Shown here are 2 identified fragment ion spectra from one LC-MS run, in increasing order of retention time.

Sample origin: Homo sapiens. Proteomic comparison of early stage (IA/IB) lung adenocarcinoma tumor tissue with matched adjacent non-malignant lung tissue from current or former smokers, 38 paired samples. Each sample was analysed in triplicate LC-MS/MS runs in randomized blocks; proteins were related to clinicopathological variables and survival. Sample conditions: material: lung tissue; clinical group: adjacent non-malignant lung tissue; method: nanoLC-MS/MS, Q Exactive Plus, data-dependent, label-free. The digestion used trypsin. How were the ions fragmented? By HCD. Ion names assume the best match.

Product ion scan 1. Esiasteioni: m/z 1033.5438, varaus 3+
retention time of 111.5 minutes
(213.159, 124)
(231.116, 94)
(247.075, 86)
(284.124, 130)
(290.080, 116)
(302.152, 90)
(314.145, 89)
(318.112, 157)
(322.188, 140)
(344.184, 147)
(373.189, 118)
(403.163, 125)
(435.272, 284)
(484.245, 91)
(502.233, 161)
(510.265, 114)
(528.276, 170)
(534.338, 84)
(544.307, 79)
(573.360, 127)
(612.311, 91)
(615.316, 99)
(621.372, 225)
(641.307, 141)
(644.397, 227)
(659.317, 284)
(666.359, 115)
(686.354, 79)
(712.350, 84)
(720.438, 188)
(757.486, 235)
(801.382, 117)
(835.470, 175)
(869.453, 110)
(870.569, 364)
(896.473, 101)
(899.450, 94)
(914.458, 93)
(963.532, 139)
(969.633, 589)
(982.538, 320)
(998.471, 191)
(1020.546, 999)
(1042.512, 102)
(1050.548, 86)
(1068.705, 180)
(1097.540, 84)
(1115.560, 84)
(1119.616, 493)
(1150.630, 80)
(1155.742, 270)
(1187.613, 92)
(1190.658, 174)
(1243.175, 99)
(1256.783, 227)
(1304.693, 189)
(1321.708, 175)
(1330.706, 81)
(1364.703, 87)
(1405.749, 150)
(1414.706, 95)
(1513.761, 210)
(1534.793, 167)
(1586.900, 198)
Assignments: 213.159 (int VL) | 284.124 (int PAN(deam)) | 322.188 (y_2) | 435.272 (y_3) | 510.265 (b_6-H2O) | 528.276 (b_6) | 534.338 (y_4) | 621.372 (y_5) | 641.307 (b_7-H2O) | 659.317 (b_7) | 720.438 (y_6) | 835.470 (y_7) | 869.453 (b_9) | 963.532 (y_8) | 982.538 (b_10) | 1020.546 (y_9) | 1050.548 (y_20-NH3^2+) | 1119.616 (y_10) | 1150.630 (b_12) | 1190.658 (y_11) | 1304.693 (y_12) | 1321.708 (y_25^2+) | 1405.749 (y_13) | 1534.793 (y_14)
Interpretation: LAQGSAMPILPAN(deam)LSVETNAVGQDVSVLFR
Conf.: highly likely, 95%
Alternatives: none close
Monoisotopic mass: 3097.6118 Da
Neutral mass: 3097.610 Da

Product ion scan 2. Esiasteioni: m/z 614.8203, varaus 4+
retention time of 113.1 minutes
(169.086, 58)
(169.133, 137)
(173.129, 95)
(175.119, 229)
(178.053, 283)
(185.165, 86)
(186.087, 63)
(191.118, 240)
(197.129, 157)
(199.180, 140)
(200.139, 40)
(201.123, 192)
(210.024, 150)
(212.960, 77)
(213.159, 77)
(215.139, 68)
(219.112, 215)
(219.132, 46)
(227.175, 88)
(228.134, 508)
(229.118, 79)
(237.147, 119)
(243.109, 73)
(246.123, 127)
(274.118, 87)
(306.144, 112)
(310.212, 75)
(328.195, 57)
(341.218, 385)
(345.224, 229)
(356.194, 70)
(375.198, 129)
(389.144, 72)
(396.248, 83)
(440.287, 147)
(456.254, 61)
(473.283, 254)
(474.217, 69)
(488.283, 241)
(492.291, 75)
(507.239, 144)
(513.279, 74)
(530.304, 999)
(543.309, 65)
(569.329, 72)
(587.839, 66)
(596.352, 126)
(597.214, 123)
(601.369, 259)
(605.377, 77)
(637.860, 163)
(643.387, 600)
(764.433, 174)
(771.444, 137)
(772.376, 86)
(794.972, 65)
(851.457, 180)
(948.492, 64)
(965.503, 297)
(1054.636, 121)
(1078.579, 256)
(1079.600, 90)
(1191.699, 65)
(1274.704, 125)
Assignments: 175.119 (y_1) | 191.118 (a_2) | 219.112 (b_2) | 237.147 (y_4^2+) | 243.109 (int GQG) | 306.144 (b_3) | 328.195 (y_3-NH3) | 345.224 (y_3) | 356.194 (int LGQG) | 389.144 (int SWD) | 456.254 (y_4-NH3) | 473.283 (y_4) | 474.217 (b_4-H2O) | 513.279 (y_5-NH3) | 530.304 (y_5) | 587.839 (y_11-NH3^2+) | 596.352 (y_11^2+) | 643.387 (y_6) | 771.444 (y_7) | 794.972 (y_15^2+) | 1054.636 (y_10) | 1191.699 (y_11)
Interpretation: FASWDEMNVLAHGLLQLGQGLR at M+1
Conf.: highly likely, 90%
Alternatives: none close
Monoisotopic mass: 2454.2478 Da
Neutral mass: 2455.252 Da (M+1 peak)